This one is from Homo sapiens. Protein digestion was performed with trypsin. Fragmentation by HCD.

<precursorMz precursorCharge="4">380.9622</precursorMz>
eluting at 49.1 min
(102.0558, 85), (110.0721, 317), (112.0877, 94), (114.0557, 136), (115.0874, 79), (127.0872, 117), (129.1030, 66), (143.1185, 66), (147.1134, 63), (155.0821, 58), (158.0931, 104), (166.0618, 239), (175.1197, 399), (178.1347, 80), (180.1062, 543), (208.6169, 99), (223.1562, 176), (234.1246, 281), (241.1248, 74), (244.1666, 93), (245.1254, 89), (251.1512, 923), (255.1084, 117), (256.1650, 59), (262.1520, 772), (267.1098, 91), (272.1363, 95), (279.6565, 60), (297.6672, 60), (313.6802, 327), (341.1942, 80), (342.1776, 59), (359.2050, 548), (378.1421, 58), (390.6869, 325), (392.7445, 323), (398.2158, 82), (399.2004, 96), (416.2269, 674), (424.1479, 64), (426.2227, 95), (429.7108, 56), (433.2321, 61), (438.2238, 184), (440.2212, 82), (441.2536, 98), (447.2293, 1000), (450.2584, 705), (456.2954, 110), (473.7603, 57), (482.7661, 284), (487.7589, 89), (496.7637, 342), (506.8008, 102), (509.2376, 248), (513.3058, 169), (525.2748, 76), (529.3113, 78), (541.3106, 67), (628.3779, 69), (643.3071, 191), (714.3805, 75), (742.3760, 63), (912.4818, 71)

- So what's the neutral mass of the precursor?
  From (m/z − 1.00728) × 4 we get 1519.820 Da.

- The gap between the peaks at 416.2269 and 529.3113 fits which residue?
  Measured gap 113.0844 versus residue mass 113.0841: a match to leucine or isoleucine (L/I).

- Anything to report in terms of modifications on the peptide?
  No, none.

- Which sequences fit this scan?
  1. LHEEIDRVIGPSR: 0.99

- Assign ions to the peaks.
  {"imm(E)": 102.0558, "imm(H)": 110.0721, "imm(R-NH3)": 112.0877, "internal GP-CO": 127.0872, "internal GP": 155.0821, "y1-NH3": 158.0931, "y1": 175.1197, "y3^2": 180.1062, "y4^2": 208.6169, "a2": 223.1562, "y2-NH3": 245.1254, "b2": 251.1512, "y2": 262.1520, "internal HE": 267.1098, "internal DR": 272.1363, "y3-H2O": 341.1942, "y3-NH3": 342.1776, "y3": 359.2050, "y7^2": 392.7445, "y4-H2O": 398.2158, "y4-NH3": 399.2004, "y4": 416.2269, "b7-H2O^2": 438.2238, "y8-H2O^2": 441.2536, "b7^2": 447.2293, "y8^2": 450.2584, "b8-H2O^2": 487.7589, "b8^2": 496.7637, "y9^2": 506.8008, "b4": 509.2376, "y5": 529.3113, "y6": 628.3779}

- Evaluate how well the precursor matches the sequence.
  Calculated m/z: 380.9599; error: +5.9 ppm.